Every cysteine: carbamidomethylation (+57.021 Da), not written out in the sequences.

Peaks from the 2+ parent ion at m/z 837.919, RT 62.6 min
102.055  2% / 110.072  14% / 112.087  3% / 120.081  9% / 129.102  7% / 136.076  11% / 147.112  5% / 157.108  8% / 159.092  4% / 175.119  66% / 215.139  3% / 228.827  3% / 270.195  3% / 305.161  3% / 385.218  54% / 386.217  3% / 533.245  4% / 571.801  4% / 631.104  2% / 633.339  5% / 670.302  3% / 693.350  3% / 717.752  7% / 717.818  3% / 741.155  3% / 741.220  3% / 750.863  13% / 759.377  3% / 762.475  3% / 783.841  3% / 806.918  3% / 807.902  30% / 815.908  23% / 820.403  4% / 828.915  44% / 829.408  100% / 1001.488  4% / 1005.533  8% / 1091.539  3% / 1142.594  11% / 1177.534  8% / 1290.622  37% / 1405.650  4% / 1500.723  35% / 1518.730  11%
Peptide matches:
1. RLDLTTSAFHWGDR (99%)
PTMs: none
Chemical formula: C74H111N23O22
Calculated monoisotopic mass: 1673.8274 Da
Intensity explained: 77%
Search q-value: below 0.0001
Source protein: Family with sequence similarity 98, member C (Fam98c, E9PYD1)
Protein positions: 226-239
Protein's organism: Mus musculus
Residues whose order the peaks leave open: T5-F9, W11-G12
Matched peaks:
- 110.072: imm(H)
- 112.087: imm(R-NH3)
- 120.081: imm(F)
- 157.108: y1-H2O
- 159.092: imm(W)
- 175.119: y1
- 215.139: internal LT
- 270.195: b2
- 385.218: b3
- 533.245: y4
- 571.801: b10(2+)
- 670.302: y5
- 693.350: b12(2+)
- 750.863: b13(2+)
- 828.915: parent-H2O(2+)
- 829.408: parent-NH3(2+)
- 1005.533: b9
- 1142.594: b10
- 1177.534: y10
- 1290.622: y11
- 1405.650: y12
- 1500.723: b13
- 1518.730: y13

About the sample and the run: Origin (species): Mus musculus. Conditions of this sample: material: brain lysate; extract: RNA pulldown eluate (biotin elution). The peptides come from proteins digested with trypsin. Source instrument: Q Exactive HF.